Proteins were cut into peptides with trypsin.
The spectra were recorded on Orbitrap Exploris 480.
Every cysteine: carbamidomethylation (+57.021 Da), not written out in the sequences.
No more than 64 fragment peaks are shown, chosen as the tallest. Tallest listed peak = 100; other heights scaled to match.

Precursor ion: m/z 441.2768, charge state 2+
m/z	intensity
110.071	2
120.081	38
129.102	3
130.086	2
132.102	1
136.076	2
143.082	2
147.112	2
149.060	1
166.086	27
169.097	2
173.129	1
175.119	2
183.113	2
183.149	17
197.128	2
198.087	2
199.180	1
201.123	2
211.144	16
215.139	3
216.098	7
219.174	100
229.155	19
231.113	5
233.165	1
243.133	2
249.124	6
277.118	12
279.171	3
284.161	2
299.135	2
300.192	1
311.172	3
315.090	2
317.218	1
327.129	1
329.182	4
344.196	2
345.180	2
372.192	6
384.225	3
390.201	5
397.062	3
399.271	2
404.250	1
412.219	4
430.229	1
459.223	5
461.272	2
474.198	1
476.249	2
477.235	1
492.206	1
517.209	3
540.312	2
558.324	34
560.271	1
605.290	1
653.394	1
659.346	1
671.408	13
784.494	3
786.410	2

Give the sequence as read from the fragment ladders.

The precursor at m/z 441.2768, charge 2+, has a neutral mass of 880.539 Da.

y ions: C-terminus first, starting mass water plus a proton (19.018):
y1 147.112: +128.094 = K
y3 317.218: +170.106 = a gap (could be A + V, or G + L/I, in either order)
y4 404.250: +87.032 = S
y5 461.272: +57.022 = G
y6 558.324: +97.052 = P
y7 671.408: +113.084 = L/I
y8 784.494: +113.086 = L/I
From the final y ion to the full peptide (MH+): 97.05 = P

So far the sequence reads PLLPGS(170.106 Da)K, with masses in place of the unread parts. L = Leu or Ile.

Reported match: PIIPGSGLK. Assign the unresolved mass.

The gap of 170.106 is GL, calculated 170.106.
Its calculated mass is 880.538 Da, and the precursor gives 880.539.

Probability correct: 99%
Fragment assignments:
129.10	y1-H2O
130.09	y1-NH3
147.11	y1
183.15	a2
211.14	b2
299.14	internal-PGSG
300.19	y3-NH3
317.22	y3
404.25	y4
412.22	internal-PGSGL
461.27	y5
540.31	y6-H2O
558.32	y6
653.39	y7-H2O
671.41	y7
784.49	y8